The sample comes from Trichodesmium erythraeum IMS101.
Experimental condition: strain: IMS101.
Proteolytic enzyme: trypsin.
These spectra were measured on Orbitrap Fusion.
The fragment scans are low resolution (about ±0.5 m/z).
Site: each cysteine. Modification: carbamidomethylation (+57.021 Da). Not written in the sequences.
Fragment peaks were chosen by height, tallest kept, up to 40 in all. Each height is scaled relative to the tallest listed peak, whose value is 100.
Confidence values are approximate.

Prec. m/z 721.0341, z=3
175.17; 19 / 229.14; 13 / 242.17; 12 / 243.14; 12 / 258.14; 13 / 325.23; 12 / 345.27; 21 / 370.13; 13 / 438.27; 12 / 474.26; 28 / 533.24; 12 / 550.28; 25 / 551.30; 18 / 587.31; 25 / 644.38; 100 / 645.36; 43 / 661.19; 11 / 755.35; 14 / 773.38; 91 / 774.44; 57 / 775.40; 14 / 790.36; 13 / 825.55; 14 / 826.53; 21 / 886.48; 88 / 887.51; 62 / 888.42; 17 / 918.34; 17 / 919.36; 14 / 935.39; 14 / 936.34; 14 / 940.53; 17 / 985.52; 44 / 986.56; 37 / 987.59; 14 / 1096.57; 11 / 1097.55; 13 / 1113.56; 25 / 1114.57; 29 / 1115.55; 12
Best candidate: ASNNYGAEQIQVLEGLEAVR (firm)
PTMs: none
Chemical formula: C92H149N27O33
Calculated monoisotopic mass: 2160.0811 Da
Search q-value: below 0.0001
From protein: DNA topoisomerase (ATP-hydrolyzing) (Tery_3961, Q10XN8)
Protein positions: 2-21
Organism: Trichodesmium erythraeum
Neutral mass: 2160.080 Da
Annotation: 175.17 y1 | 345.27 y3 | 474.26 y4 | 587.31 y5 | 644.38 y6 | 773.38 y7 | 886.48 y8 | 985.52 y9 | 1113.56 y10 | 550.28 b5 | 935.39 b9 | 755.35 y7-H2O | 1096.57 y10-NH3 | 370.13 b4-NH3 | 533.24 b5-NH3 | 661.19 b7-NH3 | 790.36 b8-NH3 | 918.34 b9-NH3 | 645.36 y6 M+1 | 774.44 y7 M+1 | 887.51 y8 M+1